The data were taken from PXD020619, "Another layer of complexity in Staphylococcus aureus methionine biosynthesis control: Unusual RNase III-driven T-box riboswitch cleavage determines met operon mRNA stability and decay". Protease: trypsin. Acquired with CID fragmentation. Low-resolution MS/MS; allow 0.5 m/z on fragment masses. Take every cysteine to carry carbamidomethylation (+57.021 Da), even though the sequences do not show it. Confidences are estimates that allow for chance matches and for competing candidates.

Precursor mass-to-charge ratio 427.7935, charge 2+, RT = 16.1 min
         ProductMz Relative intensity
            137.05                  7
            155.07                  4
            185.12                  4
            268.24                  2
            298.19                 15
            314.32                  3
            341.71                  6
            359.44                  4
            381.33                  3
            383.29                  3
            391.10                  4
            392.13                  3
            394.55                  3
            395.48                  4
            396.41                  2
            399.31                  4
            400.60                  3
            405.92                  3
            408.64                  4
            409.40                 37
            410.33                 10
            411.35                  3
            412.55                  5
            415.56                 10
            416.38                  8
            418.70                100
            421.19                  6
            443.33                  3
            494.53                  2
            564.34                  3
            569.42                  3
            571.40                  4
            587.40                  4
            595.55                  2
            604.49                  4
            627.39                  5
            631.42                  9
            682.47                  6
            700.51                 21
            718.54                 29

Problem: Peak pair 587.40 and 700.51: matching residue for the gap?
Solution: With a residue mass of 113.08, leucine or isoleucine (L/I) matches the gap of 113.11.

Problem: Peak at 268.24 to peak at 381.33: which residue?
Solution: It works out to 113.09, which fits leucine or isoleucine (L/I) (residue mass 113.08).

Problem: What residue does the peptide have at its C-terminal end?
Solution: Lysine [K].

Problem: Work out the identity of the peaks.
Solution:
418.70 → parent-H2O²⁺
718.54 → y6
700.51 → b6
631.42 → y5
682.47 → b6-H2O
587.40 → b5
155.07 → y1
381.33 → y3
569.42 → b5-H2O
494.53 → y4
268.24 → y2

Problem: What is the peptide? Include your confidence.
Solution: K(+8)SHILLK(+8) (high)

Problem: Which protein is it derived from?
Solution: 5'-nucleotidase, lipoprotein e(P4) family protein (NWMN_0249, A0A0H3K5Z1), residues 187 to 193.

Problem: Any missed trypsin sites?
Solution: No, none.

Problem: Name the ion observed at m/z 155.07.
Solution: The ion y1 gives the peak at m/z 155.07; it corresponds to the last residue (K), charge 1+.

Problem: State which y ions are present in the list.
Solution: y1, y2, y3, y4, y5 and y6.